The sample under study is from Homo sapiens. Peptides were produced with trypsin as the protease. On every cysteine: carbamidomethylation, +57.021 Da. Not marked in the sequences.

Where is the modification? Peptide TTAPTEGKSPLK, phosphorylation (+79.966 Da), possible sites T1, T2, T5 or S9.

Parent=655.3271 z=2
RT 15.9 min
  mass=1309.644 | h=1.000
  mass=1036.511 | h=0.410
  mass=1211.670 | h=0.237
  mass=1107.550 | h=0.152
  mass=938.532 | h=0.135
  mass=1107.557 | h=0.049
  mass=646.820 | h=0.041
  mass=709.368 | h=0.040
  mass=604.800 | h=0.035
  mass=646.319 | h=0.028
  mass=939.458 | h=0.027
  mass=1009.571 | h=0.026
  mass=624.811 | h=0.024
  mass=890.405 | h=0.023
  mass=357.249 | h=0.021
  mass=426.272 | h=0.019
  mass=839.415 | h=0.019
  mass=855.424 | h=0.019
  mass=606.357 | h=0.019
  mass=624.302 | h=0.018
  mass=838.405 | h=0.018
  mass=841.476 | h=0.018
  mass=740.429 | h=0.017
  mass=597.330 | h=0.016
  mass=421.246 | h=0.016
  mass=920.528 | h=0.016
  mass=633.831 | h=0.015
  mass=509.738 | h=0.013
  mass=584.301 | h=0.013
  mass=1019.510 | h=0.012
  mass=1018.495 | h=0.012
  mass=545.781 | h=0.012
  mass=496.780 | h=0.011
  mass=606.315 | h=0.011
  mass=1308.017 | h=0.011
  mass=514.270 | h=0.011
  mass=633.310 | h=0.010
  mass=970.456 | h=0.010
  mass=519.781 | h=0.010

Modification at S9 explains y6+ at 709.368 and y7+ at 838.405; modification at T5 does not. Evidence: y6+ at 709.368, y9+ at 1036.511 and y10+ at 1107.550. Fits S9. Does not fit T2. The evidence from y6+ at 709.368, y9+ at 1036.511 and y10+ at 1107.550 fits S9 and not T1. The peptide is TTAPTEGKS(ph)PLK; the site is S9.

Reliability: high, 99%
Assignments:
- y3+, 357.249
- y6+, 709.368
- y7+, 838.405
- y8+, 939.458
- y9+, 1036.511
- y10+, 1107.550
- y11++, 604.800
- y4-H3PO4+, 426.272
- y7-H3PO4+, 740.429
- y8-H3PO4+, 841.476
- y8-H3PO4++, 421.246
- y9-H3PO4+, 938.532
- y9-H2O+, 1018.495
- y10-H3PO4+, 1009.571
- b9-H3PO4+, 855.424
- prec-H2O++, 646.319
- prec-NH3++, 646.820
- prec+, 1309.644
- y7+ M+1, 839.415